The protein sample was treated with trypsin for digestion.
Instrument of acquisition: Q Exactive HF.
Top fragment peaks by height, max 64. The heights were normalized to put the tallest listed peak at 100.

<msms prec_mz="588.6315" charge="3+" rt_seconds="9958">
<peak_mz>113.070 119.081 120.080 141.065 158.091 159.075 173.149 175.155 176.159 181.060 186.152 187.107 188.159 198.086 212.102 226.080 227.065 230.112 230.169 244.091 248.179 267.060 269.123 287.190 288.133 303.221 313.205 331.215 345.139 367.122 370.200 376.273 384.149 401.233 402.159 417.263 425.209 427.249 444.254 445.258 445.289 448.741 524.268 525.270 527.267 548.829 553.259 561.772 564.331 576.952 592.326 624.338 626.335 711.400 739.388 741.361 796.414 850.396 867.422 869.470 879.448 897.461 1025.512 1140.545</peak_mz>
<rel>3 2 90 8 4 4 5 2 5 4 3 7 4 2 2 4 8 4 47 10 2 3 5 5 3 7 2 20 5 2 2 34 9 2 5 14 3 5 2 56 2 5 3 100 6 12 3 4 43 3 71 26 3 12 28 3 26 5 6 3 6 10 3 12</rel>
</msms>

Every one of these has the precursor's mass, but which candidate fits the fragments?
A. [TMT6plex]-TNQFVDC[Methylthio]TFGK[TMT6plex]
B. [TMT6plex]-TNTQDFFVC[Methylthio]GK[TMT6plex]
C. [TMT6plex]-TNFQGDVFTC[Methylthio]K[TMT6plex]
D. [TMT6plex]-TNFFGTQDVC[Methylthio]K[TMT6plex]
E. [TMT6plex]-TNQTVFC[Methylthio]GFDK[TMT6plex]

Choice D, [TMT6plex]-TNFFGTQDVC[Methylthio]K[TMT6plex]. Count of matched b and y ions: 3 for A, 3 for B, 5 for C, 12 for D and 3 for E.

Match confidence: 0.99
Fragment assignments: 376.273 y1 | 525.270 y2 | 624.338 y3 | 867.422 y5 | 331.215 b1 | 445.258 b2 | 592.326 b3 | 739.388 b4 | 796.414 b5 | 897.461 b6 | 1025.512 b7 | 1140.545 b8 | 850.396 y5-NH3 | 425.209 y5-H2O²⁺ | 427.249 b2-H2O | 879.448 b6-H2O | 303.221 a1 | 417.263 a2 | 564.331 a3 | 711.400 a4 | 869.470 a6 | 141.065 int GT-H2O | 159.075 int GT | 212.102 int TQ-H2O | 230.112 int TQ | 244.091 int QD | 345.139 int TQD | 402.159 int GTQD | 120.080 imm. F | 230.169 whole tag